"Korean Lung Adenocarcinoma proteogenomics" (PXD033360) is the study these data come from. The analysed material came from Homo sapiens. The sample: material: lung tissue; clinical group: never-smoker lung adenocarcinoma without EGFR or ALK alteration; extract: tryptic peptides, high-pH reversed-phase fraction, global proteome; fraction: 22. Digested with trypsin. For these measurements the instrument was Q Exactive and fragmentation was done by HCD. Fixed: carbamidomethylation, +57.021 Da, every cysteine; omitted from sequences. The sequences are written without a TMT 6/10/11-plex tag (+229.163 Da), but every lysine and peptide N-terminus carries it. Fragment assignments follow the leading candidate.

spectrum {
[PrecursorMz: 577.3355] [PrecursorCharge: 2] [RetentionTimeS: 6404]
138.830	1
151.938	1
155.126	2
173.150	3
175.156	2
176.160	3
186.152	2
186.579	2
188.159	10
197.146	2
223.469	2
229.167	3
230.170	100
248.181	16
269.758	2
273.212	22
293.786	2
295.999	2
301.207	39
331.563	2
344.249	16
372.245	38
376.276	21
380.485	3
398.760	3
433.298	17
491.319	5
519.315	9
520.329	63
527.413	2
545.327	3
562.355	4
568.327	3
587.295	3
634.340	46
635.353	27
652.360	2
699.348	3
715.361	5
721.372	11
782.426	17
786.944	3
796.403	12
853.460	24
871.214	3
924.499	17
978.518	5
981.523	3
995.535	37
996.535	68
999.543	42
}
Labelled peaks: y1 376.276, y2 433.298, y3 520.329, y4 635.353, y5 782.426, y6 853.460, b1 301.207, b2 372.245, b3 519.315, b4 634.340, b5 721.372, a1 273.212, a2 344.249, a3 491.319, precursor-18^2 568.327, whole tag 230.170
Assignment: AAFN[+0.9840]SGK (0.99)
Calculated monoisotopic mass: 1152.6545 Da
Error: +1.7 ppm
Explained intensity: 63%
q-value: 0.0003
Taxon: Homo sapiens
Precursor neutral mass: 1152.656 Da
Order not fixed by the main ion series: none